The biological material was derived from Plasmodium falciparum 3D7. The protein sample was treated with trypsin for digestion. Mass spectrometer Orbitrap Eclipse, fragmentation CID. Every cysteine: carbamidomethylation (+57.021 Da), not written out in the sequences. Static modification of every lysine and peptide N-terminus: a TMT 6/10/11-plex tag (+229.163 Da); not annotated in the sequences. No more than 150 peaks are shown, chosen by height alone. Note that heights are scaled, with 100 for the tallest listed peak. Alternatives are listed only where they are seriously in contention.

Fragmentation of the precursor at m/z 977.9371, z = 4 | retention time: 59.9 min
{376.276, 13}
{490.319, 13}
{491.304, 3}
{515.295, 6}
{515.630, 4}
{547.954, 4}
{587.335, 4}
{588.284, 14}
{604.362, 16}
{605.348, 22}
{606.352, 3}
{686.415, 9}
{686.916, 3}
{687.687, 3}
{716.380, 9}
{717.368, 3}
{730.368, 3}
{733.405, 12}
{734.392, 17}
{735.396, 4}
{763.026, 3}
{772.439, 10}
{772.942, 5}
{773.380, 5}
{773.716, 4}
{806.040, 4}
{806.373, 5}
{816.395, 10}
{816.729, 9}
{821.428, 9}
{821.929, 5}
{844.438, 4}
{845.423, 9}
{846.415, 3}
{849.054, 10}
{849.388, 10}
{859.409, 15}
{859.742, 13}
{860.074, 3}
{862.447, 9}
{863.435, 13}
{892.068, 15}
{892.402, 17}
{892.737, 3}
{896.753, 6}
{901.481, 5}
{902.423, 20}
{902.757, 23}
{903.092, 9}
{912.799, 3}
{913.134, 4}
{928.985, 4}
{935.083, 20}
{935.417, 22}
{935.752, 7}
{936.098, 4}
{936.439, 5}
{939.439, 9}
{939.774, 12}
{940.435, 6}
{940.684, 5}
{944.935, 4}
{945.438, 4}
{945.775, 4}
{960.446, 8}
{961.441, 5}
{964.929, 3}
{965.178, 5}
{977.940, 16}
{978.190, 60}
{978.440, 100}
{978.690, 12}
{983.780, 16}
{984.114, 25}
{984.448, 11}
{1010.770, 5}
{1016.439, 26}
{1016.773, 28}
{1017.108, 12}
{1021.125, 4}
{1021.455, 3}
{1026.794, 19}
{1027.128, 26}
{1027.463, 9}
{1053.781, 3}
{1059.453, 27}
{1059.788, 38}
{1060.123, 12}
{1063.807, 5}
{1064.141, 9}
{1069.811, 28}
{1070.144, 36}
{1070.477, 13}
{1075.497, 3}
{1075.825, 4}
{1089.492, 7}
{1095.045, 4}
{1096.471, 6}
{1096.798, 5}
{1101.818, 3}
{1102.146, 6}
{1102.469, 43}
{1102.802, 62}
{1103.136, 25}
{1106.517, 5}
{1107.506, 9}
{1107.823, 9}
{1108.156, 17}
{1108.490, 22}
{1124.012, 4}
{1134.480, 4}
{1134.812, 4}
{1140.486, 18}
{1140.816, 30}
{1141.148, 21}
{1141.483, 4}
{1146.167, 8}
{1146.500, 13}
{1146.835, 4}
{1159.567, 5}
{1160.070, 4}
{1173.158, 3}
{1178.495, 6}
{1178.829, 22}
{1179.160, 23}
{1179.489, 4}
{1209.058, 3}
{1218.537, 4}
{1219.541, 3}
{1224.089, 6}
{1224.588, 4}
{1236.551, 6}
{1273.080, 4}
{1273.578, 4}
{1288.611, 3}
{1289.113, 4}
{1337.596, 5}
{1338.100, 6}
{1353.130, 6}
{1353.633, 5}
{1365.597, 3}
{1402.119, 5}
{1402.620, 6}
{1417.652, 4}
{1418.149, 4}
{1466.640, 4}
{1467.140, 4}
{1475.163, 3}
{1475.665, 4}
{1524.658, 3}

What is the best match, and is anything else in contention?
NEDKKS[+79.9663]GDEEEEEEEEEEDEENNK (firm)

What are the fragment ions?
y1 = 376.28, y2 = 490.32, y3 = 604.36, y4 = 733.41, y5 = 862.45, y7 = 1106.52, y21+++ = 1107.82, y22+++ = 1146.17, b3 = 588.28, b8++ = 821.43, b8+++ = 547.95, b13+++ = 763.03, b14+++ = 806.04, b15++ = 1273.08, b15+++ = 849.05, b16++ = 1337.60, b16+++ = 892.07, b17++ = 1402.12, b17+++ = 935.08, b18++ = 1466.64, b19+++ = 1016.44, b20+++ = 1059.45, b21+++ = 1102.47, b22+++ = 1140.49, b23+++ = 1178.50, y3-NH3 = 587.34, y4-NH3 = 716.38, y5-H2O = 844.44, y5-NH3 = 845.42, y6-NH3 = 960.45, y7-NH3 = 1089.49, y8-NH3 = 1218.54, b6-H3PO4++ = 686.42, b8-H3PO4++ = 772.44, b10-H3PO4++ = 901.48, b13-H3PO4++ = 1095.05, b14-H3PO4++ = 1159.57, b15-H3PO4++ = 1224.09, b16-H3PO4++ = 1288.61, b17-H3PO4++ = 1353.13, b18-H3PO4++ = 1417.65, b19-H3PO4++ = 1475.16, precursor++++ = 977.94, b6-H3PO4++ isotope = 686.92, b8-H3PO4++ isotope = 772.94, b14+++ isotope = 806.37, b8++ isotope = 821.93, b15+++ isotope = 849.39, b16+++ isotope = 892.40, b16+++ 2nd isotope = 892.74, b17+++ isotope = 935.42, b17+++ 2nd isotope = 935.75, y6-NH3 isotope = 961.44, precursor++++ isotope = 978.19, precursor++++ 2nd isotope = 978.44, precursor++++ 3rd isotope = 978.69, b19+++ isotope = 1016.77, b19+++ 2nd isotope = 1017.11, b20+++ isotope = 1059.79, b20+++ 2nd isotope = 1060.12, b21+++ isotope = 1102.80, b21+++ 2nd isotope = 1103.14, y21+++ isotope = 1108.16, y21+++ 2nd isotope = 1108.49, b22+++ isotope = 1140.82, b22+++ 2nd isotope = 1141.15, b22+++ 3rd isotope = 1141.48, y22+++ isotope = 1146.50, y22+++ 2nd isotope = 1146.84, b14-H3PO4++ isotope = 1160.07, b23+++ isotope = 1178.83, b23+++ 2nd isotope = 1179.16, b23+++ 3rd isotope = 1179.49, y8-NH3 isotope = 1219.54, b15-H3PO4++ isotope = 1224.59, b15++ isotope = 1273.58, b16-H3PO4++ isotope = 1289.11, b16++ isotope = 1338.10, b17-H3PO4++ isotope = 1353.63, b17++ isotope = 1402.62, b18-H3PO4++ isotope = 1418.15, b18++ isotope = 1467.14, b19-H3PO4++ isotope = 1475.67

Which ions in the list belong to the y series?
y1, y2, y3, y4, y5, y7, y21 and y22.